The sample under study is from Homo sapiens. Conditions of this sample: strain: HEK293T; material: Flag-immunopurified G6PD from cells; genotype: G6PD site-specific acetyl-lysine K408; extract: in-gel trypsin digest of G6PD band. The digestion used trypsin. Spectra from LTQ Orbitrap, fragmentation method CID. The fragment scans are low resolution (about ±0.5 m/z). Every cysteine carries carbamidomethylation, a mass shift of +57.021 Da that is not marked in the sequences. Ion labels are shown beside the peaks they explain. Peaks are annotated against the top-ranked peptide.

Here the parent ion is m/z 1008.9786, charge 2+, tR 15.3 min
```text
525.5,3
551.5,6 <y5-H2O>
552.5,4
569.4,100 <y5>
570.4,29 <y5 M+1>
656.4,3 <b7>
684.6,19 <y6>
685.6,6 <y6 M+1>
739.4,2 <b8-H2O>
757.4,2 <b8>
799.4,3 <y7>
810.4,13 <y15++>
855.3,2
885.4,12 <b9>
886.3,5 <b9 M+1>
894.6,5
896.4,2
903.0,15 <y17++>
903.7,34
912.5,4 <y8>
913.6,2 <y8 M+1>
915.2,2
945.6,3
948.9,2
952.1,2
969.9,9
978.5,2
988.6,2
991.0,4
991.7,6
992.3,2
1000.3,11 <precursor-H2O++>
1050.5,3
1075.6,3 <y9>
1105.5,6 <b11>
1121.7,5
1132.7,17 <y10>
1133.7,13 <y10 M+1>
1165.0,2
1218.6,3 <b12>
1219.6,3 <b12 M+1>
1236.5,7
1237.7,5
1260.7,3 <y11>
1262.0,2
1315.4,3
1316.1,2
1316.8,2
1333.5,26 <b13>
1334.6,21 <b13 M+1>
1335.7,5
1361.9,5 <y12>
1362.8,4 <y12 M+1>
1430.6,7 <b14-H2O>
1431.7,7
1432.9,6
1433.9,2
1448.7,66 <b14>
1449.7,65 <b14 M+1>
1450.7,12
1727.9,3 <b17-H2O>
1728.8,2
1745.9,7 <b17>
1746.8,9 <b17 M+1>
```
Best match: PDGEGEATKGYLDDPTVPR (99%)
PTMs: none; Share of listed intensity explained: 77%; Bond coverage: 11 of 18; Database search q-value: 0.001; Protein match: Glucose-6-phosphate 1-dehydrogenase (G6PD, P11413); Species: Homo sapiens; Residues whose order the peaks leave open: P1-D2, G3-E4, G5-A7, P15-V17, P18-R19